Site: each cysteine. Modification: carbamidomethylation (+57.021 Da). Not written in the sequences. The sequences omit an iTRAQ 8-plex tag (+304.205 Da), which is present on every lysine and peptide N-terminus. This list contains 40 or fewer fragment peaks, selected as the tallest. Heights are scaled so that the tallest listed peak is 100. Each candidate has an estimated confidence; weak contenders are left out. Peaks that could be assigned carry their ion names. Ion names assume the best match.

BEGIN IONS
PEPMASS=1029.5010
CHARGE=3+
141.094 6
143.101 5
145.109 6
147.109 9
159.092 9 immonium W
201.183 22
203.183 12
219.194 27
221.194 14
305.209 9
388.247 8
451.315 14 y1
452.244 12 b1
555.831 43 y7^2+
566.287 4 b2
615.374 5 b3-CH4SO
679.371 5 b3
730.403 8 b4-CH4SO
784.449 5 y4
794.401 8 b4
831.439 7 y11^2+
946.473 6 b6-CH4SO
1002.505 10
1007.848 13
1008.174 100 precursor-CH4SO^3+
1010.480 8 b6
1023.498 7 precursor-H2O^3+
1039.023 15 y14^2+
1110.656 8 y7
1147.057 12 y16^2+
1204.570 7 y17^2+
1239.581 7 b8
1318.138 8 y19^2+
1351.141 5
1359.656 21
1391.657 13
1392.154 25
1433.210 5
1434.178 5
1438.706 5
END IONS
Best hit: M[Oxidation]NIDTDTQWSYWDGLRGFEK (99%)
Mods: oxidation on M1 | Chemical formula: C124[13C]14H204N34[15N]2O42S | Monoisotopic mass: 3085.5065 Da | Mass error: -8.2 ppm | Matched intensity: 57% | Backbone bonds with an ion: 10 of 19 | Source protein: fructose-bisphosphate aldolase (Fba3, B7G4R3) | Position in protein: 284-303 | Observed mass: 3085.481 Da | Order taken from the database: T5-D6, T7-Q8, S10-D13, G14-R16, G17-E19

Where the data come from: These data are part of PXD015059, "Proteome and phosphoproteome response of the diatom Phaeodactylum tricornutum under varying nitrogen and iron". The sample was prepared from Phaeodactylum tricornutum. Conditions of this sample: material: cells. The proteins were cleaved with trypsin. Data were collected on LTQ Orbitrap Velos.